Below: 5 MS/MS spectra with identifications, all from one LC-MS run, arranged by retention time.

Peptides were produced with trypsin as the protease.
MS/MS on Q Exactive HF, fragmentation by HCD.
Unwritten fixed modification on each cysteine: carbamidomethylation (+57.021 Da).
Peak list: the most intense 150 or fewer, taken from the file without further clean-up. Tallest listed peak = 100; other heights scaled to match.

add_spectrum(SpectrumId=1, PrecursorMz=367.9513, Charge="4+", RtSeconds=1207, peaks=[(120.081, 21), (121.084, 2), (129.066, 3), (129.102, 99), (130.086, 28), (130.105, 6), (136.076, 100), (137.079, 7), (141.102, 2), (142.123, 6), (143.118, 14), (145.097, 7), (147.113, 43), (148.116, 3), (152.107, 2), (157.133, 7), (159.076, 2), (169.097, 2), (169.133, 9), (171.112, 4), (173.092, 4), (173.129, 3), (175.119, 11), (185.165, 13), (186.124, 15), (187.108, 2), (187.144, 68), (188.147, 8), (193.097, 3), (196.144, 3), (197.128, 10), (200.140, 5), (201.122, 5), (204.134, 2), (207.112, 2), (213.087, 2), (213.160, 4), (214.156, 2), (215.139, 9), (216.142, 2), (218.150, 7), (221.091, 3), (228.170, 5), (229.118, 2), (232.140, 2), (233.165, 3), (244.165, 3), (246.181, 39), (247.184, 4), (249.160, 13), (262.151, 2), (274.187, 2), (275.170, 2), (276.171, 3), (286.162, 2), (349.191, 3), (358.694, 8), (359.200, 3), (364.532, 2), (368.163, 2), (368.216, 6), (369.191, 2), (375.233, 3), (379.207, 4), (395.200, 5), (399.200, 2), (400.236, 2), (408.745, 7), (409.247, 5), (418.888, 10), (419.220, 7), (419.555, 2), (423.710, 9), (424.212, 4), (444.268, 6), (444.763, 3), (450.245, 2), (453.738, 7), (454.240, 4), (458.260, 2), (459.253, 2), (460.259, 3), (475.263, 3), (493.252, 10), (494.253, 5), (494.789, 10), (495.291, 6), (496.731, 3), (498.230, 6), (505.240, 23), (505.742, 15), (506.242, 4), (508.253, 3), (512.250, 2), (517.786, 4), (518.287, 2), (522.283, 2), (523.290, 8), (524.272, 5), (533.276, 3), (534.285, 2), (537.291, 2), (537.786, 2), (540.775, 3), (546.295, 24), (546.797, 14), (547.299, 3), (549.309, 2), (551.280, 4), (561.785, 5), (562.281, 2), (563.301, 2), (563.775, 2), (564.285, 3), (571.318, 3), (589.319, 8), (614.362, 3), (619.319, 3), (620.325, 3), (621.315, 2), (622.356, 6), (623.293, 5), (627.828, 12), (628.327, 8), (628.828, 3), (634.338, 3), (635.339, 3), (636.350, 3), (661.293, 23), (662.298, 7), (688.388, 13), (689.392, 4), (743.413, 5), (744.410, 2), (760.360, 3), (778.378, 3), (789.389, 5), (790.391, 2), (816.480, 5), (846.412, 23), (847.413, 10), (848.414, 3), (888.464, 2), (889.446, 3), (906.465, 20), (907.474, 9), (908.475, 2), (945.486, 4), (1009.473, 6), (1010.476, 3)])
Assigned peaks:
* 147.113 = y1
* 246.181 = y2
* 458.260 = y4
* 614.362 = y5
* 906.465 = y7
* 453.738 = y7^2
* 517.786 = y8^2
* 546.295 = y9^2
* 364.532 = y9^3
* 627.828 = y10^2
* 418.888 = y10^3
* 215.139 = b2
* 129.102 = y1-H2O
* 130.086 = y1-NH3
* 228.170 = y2-H2O
* 888.464 = y7-H2O
* 889.446 = y7-NH3
* 537.291 = y9-H2O^2
* 537.786 = y9-NH3^2
* 619.319 = y10-NH3^2
* 197.128 = b2-H2O
* 187.144 = a2
* 186.124 = int(GK)
* 193.097 = int(YG-CO)
* 213.087 = int(PD)
* 221.091 = int(YG)
* 369.191 = int(RPD)
* 498.230 = int(ERPD)
* 512.250 = int(YGKY)
* 136.076 = Imm-Y
* 130.105 = y1-H2O isotope
* 137.079 = Imm-Y isotope
* 148.116 = y1 isotope
* 188.147 = a2 isotope
* 216.142 = b2 isotope
* 247.184 = y2 isotope
* 419.220 = y10^3 isotope
* 419.555 = y10^3 2nd isotope
* 454.240 = y7^2 isotope
* 518.287 = y8^2 isotope
* 546.797 = y9^2 isotope
* 547.299 = y9^2 2nd isotope
* 628.327 = y10^2 isotope
* 628.828 = y10^2 2nd isotope
* 907.474 = y7 isotope
* 908.475 = y7 2nd isotope
Rank 1: TLYGKYERPDVK (0.95)
Mods: none

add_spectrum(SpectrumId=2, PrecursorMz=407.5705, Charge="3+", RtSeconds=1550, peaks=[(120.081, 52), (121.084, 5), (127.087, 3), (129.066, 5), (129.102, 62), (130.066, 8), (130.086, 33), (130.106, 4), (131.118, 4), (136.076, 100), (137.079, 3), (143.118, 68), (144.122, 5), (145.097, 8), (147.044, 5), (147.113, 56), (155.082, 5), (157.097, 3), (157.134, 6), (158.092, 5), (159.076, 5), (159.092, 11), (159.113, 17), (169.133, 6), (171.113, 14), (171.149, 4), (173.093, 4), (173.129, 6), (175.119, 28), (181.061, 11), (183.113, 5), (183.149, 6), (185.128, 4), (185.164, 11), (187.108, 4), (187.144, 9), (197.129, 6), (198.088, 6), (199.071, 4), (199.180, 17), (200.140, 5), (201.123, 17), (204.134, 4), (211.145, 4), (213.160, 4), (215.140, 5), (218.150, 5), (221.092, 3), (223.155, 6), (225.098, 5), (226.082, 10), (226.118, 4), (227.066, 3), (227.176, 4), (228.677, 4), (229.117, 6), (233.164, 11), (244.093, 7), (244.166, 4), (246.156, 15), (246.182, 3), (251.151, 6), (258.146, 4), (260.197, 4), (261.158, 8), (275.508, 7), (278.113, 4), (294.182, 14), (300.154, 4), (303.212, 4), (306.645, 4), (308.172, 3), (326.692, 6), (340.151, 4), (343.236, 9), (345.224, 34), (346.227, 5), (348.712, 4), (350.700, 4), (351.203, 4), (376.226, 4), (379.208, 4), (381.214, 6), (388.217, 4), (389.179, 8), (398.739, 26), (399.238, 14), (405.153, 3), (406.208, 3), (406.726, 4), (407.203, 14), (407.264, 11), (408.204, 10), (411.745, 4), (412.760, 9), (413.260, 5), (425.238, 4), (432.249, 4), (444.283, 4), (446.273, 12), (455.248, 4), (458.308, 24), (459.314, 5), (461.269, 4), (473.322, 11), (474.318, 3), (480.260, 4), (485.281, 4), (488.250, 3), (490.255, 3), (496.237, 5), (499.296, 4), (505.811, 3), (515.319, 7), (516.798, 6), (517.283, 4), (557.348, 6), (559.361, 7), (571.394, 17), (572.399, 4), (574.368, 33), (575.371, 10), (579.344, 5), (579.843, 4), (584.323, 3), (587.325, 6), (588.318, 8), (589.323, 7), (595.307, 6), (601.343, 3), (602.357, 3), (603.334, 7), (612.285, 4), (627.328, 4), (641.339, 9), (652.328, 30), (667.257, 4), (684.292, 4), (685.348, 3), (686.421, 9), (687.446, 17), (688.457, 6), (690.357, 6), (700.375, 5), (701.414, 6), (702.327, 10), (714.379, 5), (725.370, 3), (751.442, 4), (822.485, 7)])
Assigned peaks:
* 147.113 = y1
* 246.182 = y2
* 343.236 = y3
* 444.283 = y4
* 515.319 = y5
* 326.692 = y6^2
* 751.442 = y7
* 376.226 = y7^2
* 822.485 = y8
* 411.745 = y8^2
* 171.113 = b2
* 300.154 = b3
* 129.102 = y1-H2O
* 130.086 = y1-NH3
* 516.798 = y10-H2O^2
* 517.283 = y10-NH3^2
* 381.214 = b4-H2O
* 143.118 = a2
* 130.106 = y1-H2O isotope
* 144.122 = a2 isotope
Rank 1: GIEVAVHATPVK (0.90)
Mods: none

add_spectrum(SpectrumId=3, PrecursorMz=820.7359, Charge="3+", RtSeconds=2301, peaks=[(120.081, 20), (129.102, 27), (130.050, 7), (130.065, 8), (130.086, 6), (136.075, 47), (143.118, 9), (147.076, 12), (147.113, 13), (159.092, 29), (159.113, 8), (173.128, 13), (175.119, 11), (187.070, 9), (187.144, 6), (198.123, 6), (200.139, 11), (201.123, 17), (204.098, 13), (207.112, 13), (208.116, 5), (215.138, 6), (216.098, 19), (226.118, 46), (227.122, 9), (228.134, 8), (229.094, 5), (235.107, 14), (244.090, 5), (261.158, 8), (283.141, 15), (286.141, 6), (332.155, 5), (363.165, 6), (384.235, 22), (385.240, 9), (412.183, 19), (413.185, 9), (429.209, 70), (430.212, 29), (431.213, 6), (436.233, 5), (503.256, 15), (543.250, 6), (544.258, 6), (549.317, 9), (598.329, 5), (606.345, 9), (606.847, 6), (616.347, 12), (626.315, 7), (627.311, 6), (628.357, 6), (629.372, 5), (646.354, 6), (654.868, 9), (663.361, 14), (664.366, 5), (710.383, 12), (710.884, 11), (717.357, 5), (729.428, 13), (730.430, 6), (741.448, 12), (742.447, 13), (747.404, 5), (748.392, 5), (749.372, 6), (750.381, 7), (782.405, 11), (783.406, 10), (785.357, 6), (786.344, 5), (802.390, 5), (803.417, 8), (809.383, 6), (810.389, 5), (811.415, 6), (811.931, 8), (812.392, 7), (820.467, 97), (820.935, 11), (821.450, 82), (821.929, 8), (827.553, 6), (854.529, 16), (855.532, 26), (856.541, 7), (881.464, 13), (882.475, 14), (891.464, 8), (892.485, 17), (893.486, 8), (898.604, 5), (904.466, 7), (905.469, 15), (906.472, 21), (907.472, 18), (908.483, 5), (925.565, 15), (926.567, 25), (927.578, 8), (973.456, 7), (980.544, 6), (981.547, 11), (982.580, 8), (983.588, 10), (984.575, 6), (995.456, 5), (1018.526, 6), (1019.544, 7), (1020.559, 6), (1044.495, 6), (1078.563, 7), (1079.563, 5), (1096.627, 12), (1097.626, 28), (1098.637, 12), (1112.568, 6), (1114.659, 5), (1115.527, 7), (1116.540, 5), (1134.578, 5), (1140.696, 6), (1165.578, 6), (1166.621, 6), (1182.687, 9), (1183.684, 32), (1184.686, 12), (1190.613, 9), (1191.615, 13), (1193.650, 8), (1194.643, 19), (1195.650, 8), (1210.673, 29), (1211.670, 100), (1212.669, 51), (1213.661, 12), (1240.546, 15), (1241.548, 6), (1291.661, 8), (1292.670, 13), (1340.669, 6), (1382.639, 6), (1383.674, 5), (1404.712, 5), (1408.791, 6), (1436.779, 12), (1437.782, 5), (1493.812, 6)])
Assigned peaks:
* 147.113 = y1
* 261.158 = y2
* 503.256 = y4
* 616.347 = y5
* 729.428 = y6
* 892.485 = y7
* 1078.563 = y8
* 436.233 = b4
* 549.317 = b5
* 663.361 = b6
* 1382.639 = b12
* 129.102 = y1-H2O
* 130.086 = y1-NH3
* 143.118 = a2
* 136.075 = Imm-Y
* 159.092 = Imm-W
* 664.366 = b6 isotope
* 730.430 = y6 isotope
* 893.486 = y7 isotope
* 1079.563 = y8 isotope
Rank 1: GIHQLNPSYENEWYLINQNK (0.90)
Mods: none

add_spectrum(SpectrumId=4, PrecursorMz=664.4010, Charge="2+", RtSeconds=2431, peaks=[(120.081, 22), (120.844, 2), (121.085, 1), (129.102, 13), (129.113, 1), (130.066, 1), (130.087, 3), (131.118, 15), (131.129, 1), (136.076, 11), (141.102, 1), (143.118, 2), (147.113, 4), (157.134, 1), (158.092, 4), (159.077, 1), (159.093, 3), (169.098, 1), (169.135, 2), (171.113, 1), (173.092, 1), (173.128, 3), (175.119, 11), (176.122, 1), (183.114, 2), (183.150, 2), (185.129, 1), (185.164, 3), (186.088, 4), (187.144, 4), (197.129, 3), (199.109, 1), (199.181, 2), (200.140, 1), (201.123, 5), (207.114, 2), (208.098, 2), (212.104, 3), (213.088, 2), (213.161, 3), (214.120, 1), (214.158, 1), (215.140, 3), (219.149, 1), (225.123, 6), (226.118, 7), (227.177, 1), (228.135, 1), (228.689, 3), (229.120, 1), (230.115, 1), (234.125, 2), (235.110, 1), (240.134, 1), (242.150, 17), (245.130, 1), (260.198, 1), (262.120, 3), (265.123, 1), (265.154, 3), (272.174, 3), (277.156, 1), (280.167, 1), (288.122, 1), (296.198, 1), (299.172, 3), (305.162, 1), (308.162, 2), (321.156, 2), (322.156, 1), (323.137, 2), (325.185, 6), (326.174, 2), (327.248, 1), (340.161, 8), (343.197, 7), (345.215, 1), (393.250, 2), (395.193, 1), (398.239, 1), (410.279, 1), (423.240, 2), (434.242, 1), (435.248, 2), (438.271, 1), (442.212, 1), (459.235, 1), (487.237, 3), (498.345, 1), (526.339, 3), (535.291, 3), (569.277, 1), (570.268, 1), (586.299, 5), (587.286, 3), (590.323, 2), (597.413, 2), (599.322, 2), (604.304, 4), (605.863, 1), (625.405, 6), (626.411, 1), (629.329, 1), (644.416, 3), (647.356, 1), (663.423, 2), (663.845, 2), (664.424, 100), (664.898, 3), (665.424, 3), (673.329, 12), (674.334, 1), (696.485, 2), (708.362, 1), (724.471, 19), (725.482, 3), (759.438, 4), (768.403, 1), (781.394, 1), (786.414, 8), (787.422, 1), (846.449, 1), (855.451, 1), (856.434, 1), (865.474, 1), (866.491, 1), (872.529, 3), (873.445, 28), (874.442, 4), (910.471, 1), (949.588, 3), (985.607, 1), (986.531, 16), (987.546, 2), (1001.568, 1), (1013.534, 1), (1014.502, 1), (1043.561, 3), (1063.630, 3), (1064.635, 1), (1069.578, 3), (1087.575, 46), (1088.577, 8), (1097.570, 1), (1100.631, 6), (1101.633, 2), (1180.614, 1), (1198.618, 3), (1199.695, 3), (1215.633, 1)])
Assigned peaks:
* 175.119 = y1
* 644.416 = y6
* 759.438 = y7
* 872.529 = y8
* 985.607 = y9
* 1100.631 = y10
* 1199.695 = y11
* 343.197 = b3
* 158.092 = y1-NH3
* 325.185 = b3-H2O
* 326.174 = b3-NH3
* 438.271 = b4-H2O
* 129.113 = Imm-R
* 176.122 = y1 isotope
* 1101.633 = y10 isotope
Rank 1: KVDLLDGVSIIR (0.90)
Mods: none

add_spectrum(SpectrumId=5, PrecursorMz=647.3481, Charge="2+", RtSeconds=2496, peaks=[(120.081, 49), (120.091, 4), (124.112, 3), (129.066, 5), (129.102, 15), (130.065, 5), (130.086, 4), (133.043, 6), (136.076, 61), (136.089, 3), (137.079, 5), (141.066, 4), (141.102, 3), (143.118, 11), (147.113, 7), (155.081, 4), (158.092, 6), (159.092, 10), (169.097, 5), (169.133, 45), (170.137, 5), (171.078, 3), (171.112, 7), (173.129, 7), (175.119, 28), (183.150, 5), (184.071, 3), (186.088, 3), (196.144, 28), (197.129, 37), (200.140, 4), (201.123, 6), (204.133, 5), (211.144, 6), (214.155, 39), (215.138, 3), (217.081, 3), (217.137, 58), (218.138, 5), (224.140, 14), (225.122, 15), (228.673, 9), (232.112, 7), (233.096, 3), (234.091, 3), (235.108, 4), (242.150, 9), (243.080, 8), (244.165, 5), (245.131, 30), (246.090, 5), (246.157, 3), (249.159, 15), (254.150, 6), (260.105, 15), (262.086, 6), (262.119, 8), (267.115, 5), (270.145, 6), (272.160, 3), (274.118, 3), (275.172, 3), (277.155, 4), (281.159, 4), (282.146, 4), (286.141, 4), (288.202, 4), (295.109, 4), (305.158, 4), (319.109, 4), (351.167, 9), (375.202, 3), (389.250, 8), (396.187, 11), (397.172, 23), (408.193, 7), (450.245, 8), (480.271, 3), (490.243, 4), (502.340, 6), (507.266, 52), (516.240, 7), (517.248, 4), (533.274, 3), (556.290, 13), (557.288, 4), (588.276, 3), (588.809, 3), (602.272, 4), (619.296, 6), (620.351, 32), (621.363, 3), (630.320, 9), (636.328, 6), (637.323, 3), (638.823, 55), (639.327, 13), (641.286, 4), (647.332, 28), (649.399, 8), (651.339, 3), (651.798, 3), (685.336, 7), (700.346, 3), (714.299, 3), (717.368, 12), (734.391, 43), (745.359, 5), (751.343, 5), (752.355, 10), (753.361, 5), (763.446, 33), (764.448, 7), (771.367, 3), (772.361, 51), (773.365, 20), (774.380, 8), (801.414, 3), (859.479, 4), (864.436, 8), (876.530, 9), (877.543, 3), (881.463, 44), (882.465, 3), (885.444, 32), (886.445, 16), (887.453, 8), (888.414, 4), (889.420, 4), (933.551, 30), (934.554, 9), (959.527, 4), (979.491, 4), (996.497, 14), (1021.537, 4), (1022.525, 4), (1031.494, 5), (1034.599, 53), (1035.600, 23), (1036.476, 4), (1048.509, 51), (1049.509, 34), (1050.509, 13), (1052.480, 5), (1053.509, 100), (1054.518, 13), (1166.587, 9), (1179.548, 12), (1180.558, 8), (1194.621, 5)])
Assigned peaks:
* 175.119 = y1
* 288.202 = y2
* 389.250 = y3
* 502.340 = y4
* 649.399 = y5
* 763.446 = y6
* 876.530 = y7
* 933.551 = y8
* 1034.599 = y9
* 1194.621 = y10
* 260.105 = b2
* 158.092 = y1-NH3
* 588.809 = y10-H2O^2
* 232.112 = a2
* 120.081 = Imm-F
* 133.043 = Imm-C(cam)
* 764.448 = y6 isotope
* 934.554 = y8 isotope
* 1035.600 = y9 isotope
Rank 1: VCTGINFITLR (0.90)
Mods: only the fixed ones